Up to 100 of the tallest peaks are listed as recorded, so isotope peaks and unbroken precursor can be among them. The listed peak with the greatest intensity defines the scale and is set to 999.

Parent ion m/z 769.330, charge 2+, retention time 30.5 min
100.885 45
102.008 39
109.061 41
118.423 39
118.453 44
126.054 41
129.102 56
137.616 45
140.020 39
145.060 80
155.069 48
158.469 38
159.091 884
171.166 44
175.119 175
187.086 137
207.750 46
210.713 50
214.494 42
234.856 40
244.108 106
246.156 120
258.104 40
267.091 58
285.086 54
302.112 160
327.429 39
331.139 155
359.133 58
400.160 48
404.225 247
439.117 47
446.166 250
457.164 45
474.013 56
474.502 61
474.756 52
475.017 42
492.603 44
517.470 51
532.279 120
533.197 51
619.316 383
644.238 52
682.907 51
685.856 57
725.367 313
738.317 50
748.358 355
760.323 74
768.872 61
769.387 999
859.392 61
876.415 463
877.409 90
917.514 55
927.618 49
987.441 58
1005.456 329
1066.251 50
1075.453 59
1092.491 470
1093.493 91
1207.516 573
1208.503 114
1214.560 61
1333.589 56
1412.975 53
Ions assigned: 175.119 = y1 +R; 246.156 = y2 +A; 404.225 = y4 +GT; 532.279 = y5 +Q; 619.316 = y6 +S; 748.358 = y7 +E; 876.415 = y8 +Q; 1005.456 = y9 +E; 1092.491 = y10 +S; 1207.516 = y11 +D; 145.060 = b2 +SG; 331.139 = b3 +W; 446.166 = b4 +D; 533.197 = b5 +S; 859.392 = y8-NH3; 987.441 = y9-H2O; 1075.453 = y10-NH3; 760.323 = precursor-H2O^2; 244.108 = int(GW); 302.112 = int(WD); 359.133 = int(GWD); 159.091 = immonium W; 1093.493 = y10 M+1
Sequence: SGWDSEQESQGTAR
Certainty: 99%
Close rivals: n/a
Intensity explained: 60%; Species: Marchantia polymorpha; Order not shown by the fragments: S1-G2, G11-T12

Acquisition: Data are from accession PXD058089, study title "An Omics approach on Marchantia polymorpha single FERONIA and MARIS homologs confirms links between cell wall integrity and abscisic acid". Organism(s): Marchantia polymorpha. Sample conditions: run type: fraction series; material: thallus with rhizoids; pooled conditions: Tak-1, Tak-2, Mpfer-1, Mpmri-1; extract: strong cation exchange fractionation; fraction: SCX fraction 5. Peptides were produced with trypsin as the protease. Note that the data were acquired on Q Exactive Plus with HCD fragmentation.